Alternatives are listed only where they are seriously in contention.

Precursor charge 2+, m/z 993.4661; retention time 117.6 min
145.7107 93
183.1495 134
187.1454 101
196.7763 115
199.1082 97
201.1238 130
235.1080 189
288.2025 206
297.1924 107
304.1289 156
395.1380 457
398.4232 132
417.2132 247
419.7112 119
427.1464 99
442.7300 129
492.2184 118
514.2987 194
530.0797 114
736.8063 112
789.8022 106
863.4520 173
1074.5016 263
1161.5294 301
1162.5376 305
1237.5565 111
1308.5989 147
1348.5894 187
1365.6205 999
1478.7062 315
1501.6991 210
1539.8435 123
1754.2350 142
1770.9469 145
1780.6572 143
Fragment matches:
- y2, 288.2025
- y4, 514.2987
- y9, 1074.5016
- y10, 1161.5294
- y11, 1308.5989
- y12, 1365.6205
- y13, 1478.7062
- b2, 235.1080
- b3, 395.1380
- y12-NH3, 1348.5894
- y10 isotope, 1162.5376
Plausible peptides:
* SFC[+57.0215]LLGFSGNQTC[+57.0215]PELR (confidence 99%)
Formula: C85H132N24O27S2
Calculated monoisotopic mass: 1984.9135 Da
Error: +2.1 ppm
Bonds covered: 9 of 16
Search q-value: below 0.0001
From protein: Cytochrome P450, family 20, subfamily A, polypeptide 1 (LOC127378669, A0A8C4DV92)
Location: 397-413
Species: Dicentrarchus labrax
Measured neutral mass: 1984.918 Da
Residues whose order the peaks leave open: S1-F2, G9-C13, P14-E15, L16-R17

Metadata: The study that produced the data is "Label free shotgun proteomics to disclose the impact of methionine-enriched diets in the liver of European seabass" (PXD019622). The sample was taken from Dicentrarchus labrax. Conditions of this sample: material: liver; time: 85 days of feeding. Proteolytic enzyme: trypsin. Data were collected on Q Exactive.